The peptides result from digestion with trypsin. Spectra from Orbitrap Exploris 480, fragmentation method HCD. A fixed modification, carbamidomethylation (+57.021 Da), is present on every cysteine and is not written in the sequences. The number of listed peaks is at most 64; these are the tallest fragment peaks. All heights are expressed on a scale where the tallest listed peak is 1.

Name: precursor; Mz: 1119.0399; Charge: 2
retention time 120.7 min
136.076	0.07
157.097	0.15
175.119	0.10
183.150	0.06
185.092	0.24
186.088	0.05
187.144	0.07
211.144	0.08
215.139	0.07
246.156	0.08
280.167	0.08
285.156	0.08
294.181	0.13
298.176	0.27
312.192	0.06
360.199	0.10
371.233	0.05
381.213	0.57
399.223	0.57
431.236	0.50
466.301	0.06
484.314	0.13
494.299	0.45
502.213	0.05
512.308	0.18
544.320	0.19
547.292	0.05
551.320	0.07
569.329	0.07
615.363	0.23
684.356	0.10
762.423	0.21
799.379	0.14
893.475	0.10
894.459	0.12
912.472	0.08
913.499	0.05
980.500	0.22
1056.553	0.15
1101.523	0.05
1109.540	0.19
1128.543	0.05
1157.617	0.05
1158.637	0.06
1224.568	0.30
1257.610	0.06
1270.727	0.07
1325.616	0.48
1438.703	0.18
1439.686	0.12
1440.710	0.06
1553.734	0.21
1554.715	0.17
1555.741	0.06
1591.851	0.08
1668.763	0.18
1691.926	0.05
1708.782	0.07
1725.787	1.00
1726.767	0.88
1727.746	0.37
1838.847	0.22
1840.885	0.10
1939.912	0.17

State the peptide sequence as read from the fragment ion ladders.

The neutral mass of the precursor (m/z 1119.0399, 2+) is 2236.065 Da.

y ladder, starting at 19.018 for water plus a proton, read from the C-terminus:
y1 175.119: +156.101 = R
y2 246.156: +71.037 = A
y3 360.199: +114.043 = N
y4 431.236: +71.037 = A
y5 544.320: +113.084 = L/I
y6 615.363: +71.043 = A
y7 762.423: +147.060 = F
y8 893.475: +131.052 = M
y9 980.500: +87.025 = S
y10 1109.540: +129.040 = E
y11 1224.568: +115.028 = D
y12 1325.616: +101.048 = T
y13 1438.703: +113.087 = L/I
y14 1553.734: +115.031 = D
y15 1668.763: +115.029 = D
y16 1725.787: +57.024 = G
y18 1939.912: +214.125 = a gap that fits L/I + T (order open)
Whole peptide (MH+) minus the last y ion: 297.16 = a gap that this step does not resolve

b ions read from the N-terminal end; the starting point is a proton (1.007):
b2 185.092: +184.085 = a gap that fits P + S (order open)
b3 298.176: +113.084 = L/I
b4 399.223: +101.047 = T
b5 512.308: +113.085 = L/I
b6 569.329: +57.021 = G
b7 684.356: +115.027 = D
b8 799.379: +115.023 = D
b9 912.472: +113.093 = L/I
b11 1128.543: +216.071 = a gap that fits D + T, or E + S (order open)

From these steps alone: [gap 184.085]LTLGDDLTDESMFALANAR. L = Leu or Ile.

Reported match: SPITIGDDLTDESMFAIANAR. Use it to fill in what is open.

184.085: SP, 184.085 by calculation
Total: 2236.068 Da calculated, 2236.065 Da from the precursor.

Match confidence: 0.99
Matched peaks:
* 157.097 = a2
* 175.119 = y1
* 183.150 = int. PI-CO
* 185.092 = b2
* 186.088 = int. AN
* 187.144 = int. IT-CO
* 211.144 = int. PI
* 215.139 = int. IT
* 246.156 = y2
* 280.167 = b3-H2O
* 294.181 = int. PIT-H2O
* 298.176 = b3
* 312.192 = int. PIT
* 360.199 = y3
* 381.213 = b4-H2O
* 399.223 = b4
* 431.236 = y4
* 484.314 = a5
* 494.299 = b5-H2O
* 512.308 = b5
* 544.320 = y5
* 551.320 = b6-H2O
* 569.329 = b6
* 615.363 = y6
* 684.356 = b7
* 762.423 = y7
* 799.379 = b8
* 893.475 = y8
* 894.459 = b9-H2O
* 912.472 = b9
* 980.500 = y9
* 1109.540 = y10
* 1128.543 = b11
* 1224.568 = y11
* 1325.616 = y12
* 1438.703 = y13
* 1553.734 = y14
* 1668.763 = y15
* 1725.787 = y16
* 1838.847 = y17
* 1939.912 = y18